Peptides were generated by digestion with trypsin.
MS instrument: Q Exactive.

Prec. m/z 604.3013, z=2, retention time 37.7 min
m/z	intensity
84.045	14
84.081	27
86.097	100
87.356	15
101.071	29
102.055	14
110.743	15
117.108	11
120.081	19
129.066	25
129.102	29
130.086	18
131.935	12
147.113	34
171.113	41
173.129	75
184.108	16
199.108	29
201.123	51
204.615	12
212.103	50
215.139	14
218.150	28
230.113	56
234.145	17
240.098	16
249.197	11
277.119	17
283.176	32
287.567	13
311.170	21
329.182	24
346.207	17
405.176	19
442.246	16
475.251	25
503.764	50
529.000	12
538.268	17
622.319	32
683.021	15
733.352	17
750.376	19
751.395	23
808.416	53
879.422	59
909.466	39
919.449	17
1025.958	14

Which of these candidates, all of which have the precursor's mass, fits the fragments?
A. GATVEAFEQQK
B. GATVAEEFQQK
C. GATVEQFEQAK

C = GATVEQFEQAK.

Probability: 99%
Identified fragments: 84.045 [immonium E-H2O] | 84.081 [immonium K-NH3] | 101.071 [a2] | 102.055 [immonium E] | 120.081 [immonium F] | 129.066 [b2] | 129.102 [y1-H2O] | 130.086 [y1-NH3] | 147.113 [y1] | 201.123 [y2-NH3] | 212.103 [b3-H2O] | 218.150 [y2] | 230.113 [b3] | 311.170 [b4-H2O] | 329.182 [b4] | 346.207 [y3] | 405.176 [int(EQF)] | 475.251 [y4] | 622.319 [y5] | 733.352 [b7] | 750.376 [y6] | 879.422 [y7]